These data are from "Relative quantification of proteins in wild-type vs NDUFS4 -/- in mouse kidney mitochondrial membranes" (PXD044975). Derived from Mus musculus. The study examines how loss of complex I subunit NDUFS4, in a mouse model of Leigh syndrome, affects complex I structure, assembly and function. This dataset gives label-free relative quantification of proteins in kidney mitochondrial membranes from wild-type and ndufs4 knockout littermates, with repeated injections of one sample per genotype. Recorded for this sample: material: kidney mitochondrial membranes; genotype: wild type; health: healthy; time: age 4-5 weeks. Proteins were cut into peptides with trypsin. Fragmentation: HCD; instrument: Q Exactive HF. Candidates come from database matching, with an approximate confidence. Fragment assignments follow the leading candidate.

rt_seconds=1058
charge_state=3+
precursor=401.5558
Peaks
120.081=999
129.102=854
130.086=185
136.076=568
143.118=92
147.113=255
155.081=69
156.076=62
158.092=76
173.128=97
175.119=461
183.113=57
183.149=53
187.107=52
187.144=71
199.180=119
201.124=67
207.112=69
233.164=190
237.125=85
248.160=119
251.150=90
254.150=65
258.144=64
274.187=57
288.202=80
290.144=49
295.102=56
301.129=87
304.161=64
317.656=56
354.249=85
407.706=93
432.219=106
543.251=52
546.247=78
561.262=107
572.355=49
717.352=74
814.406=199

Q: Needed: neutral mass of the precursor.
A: It is 1201.646 Da, since (m/z − 1.00728) × 3 gives that value.

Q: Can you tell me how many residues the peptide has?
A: It has 10 residues.

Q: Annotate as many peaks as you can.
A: {"175.119": "y1 +R", "304.161": "y2 +E", "432.219": "y3 +Q", "561.262": "y4 +E", "717.352": "y6 +GV", "814.406": "y7 +P", "407.706": "y7++", "158.092": "y1-NH3", "543.251": "y4-H2O", "233.164": "a2", "254.150": "int. PGV", "120.081": "F immonium"}

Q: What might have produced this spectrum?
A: FIKPGVEQER
ID confidence: 0.99
Next best: nothing close

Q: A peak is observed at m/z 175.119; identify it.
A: At m/z 175.119 the ion is y1, which denotes the last residue (R), charge 1+.

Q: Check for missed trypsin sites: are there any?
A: No.